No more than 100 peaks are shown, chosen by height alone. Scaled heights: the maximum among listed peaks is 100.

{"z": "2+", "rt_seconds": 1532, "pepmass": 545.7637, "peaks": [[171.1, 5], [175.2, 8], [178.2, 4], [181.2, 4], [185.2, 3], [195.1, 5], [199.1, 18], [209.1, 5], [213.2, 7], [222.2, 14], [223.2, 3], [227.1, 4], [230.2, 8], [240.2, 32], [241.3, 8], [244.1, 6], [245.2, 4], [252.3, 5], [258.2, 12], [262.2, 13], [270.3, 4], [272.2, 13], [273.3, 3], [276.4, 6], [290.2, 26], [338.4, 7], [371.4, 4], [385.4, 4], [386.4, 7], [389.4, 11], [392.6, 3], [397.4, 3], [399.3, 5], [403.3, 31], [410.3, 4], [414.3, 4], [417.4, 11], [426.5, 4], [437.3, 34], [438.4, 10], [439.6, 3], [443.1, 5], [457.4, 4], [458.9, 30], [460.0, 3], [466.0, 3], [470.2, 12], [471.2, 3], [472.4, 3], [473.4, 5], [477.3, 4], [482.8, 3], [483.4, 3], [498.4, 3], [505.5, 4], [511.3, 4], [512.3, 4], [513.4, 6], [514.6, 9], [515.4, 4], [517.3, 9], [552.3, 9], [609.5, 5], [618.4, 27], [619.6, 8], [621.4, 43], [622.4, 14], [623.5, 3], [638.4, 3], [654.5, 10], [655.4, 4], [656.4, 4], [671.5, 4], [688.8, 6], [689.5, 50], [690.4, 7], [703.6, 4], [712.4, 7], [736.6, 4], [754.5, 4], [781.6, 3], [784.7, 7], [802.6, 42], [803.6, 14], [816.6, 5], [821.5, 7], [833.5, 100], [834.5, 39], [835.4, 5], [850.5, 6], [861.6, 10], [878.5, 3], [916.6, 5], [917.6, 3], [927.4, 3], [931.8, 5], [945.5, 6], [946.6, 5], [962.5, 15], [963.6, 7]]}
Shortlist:
- KEPDDIW[Dioxidation]R | medium
Interpreted peaks: 175.2 is y1; 230.2 is a2; 240.2 is b2-H2O; 258.2 is b2; 417.4 is y6 2+; 458.9 is b7 2+; 470.2 is b4; 471.2 is b4 isotope; 621.4 is y4; 622.4 is y4 isotope; 833.5 is y6; 834.5 is y6 isotope; 962.5 is y7; 963.6 is y7 isotope

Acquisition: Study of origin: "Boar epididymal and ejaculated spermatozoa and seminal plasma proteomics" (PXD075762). Biological source: Sus scrofa domesticus. Sample details: strain: Pietrain; material: ejaculated spermatozoa; health: mature fertile; fraction: gel band 19; extract: SDS extraction, SDS-PAGE in-gel tryptic digest. The sample was digested using trypsin. The peptide ions were fragmented by CID; the mass spectrometer was LTQ Orbitrap Velos. MS2 resolution: low (0.5 m/z tolerance).